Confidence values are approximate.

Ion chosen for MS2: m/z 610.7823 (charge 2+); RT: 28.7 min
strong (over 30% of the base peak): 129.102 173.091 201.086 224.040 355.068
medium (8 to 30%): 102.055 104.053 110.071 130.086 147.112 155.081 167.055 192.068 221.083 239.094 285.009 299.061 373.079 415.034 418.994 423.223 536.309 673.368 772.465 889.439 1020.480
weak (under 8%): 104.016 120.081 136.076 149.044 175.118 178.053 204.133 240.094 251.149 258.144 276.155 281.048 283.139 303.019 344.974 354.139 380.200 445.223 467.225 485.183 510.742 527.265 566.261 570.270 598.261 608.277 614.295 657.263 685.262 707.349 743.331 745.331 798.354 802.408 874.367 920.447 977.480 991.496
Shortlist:
1. AEMSEHLFEK - 99%
Elemental formula: C53H81N13O18S; Monoisotopic mass: 1219.5543 Da; Error: -3.5 ppm; Share of listed intensity explained: 43%; Cleavages seen: 8 of 9; Residues the ladder does not order: A1-E2
Identified fragments:
m/z 102.055: immonium E
m/z 104.053: immonium M
m/z 110.071: immonium H
m/z 120.081: immonium F
m/z 129.102: y(1)-H2O
m/z 130.086: y(1)-NH3
m/z 147.112: y(1)
m/z 173.091: a(2)
m/z 201.086: b(2)
m/z 258.144: y(2)-H2O
m/z 276.155: y(2)
m/z 354.139: int SEH
m/z 423.223: y(3)
m/z 445.223: y(7)(2+)
m/z 467.225: int SEHL
m/z 485.183: int MSEH
m/z 510.742: y(8)(2+)
m/z 536.309: y(4)
m/z 566.261: y(9)-H2O(2+)
m/z 657.263: a(6)
m/z 673.368: y(5)
m/z 685.262: b(6)
m/z 798.354: b(7)
m/z 802.408: y(6)
m/z 889.439: y(7)
m/z 1020.480: y(8)

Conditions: For digestion, trypsin was used. Spectrometer: Q Exactive HF.